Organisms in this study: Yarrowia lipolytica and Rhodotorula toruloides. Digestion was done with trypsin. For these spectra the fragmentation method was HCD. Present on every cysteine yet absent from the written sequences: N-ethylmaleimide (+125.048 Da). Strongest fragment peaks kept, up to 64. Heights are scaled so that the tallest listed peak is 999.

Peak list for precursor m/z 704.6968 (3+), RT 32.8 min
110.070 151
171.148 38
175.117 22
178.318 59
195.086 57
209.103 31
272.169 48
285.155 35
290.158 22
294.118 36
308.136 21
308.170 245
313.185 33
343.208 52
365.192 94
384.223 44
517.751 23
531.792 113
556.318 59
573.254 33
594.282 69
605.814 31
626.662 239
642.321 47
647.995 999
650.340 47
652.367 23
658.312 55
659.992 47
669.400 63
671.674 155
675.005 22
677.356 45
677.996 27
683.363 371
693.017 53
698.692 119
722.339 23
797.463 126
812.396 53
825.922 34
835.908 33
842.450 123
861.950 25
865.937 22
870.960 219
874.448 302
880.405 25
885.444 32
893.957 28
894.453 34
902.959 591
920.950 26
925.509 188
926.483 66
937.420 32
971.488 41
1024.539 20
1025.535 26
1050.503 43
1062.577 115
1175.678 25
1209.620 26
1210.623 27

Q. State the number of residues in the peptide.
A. The peptide has 19 residues.

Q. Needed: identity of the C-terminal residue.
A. The residue is arginine (R).

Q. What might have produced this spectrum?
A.
  VAHGPAM(ox)EQIHQQINVAPR (confidence 99%)

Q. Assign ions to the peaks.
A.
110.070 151 H immonium
171.148 38 ?
175.117 22 y1
178.318 59 ?
195.086 57 HG internal
209.103 31 AH internal
272.169 48 y2
285.155 35 NVA internal
290.158 22 b3-H2O
294.118 36 ?
308.136 21 ?
308.170 245 b3
313.185 33 ?
343.208 52 y3
365.192 94 b4
384.223 44 ?
517.751 23 ?
531.792 113 y9^2
556.318 59 y5
573.254 33 ?
594.282 69 b11^2
605.814 31 ?
626.662 239 ?
642.321 47 ?
647.995 999 y17^3
650.340 47 ?
652.367 23 y11^2
658.312 55 b12^2
659.992 47 ?
669.400 63 y6
671.674 155 y18^3
675.005 22 ?
677.356 45 ?
677.996 27 ?
683.363 371 prec-CH4SO^3
693.017 53 ?
698.692 119 prec-H2O^3
722.339 23 b13^2
797.463 126 y7
812.396 53 ?
825.922 34 y14^2
835.908 33 b15^2
842.450 123 y15-CH4SO^2
861.950 25 ?
865.937 22 y15-NH3^2
870.960 219 y16-CH4SO^2
874.448 302 y15^2
880.405 25 ?
885.444 32 b16^2
893.957 28 y16-H2O^2
894.453 34 y16-NH3^2
902.959 591 y16^2
920.950 26 b17^2
925.509 188 y8
926.483 66 ?
937.420 32 b9
971.488 41 y17^2
1024.539 20 ?
1025.535 26 ?
1050.503 43 b10
1062.577 115 y9
1175.678 25 y10
1209.620 26 ?
1210.623 27 ?
Probable second peptide in the scan: VVNAVLGEHNVEK (2+, m/z 704.38): b3 313.185, b4 384.223, y9 1024.539, y11 1209.620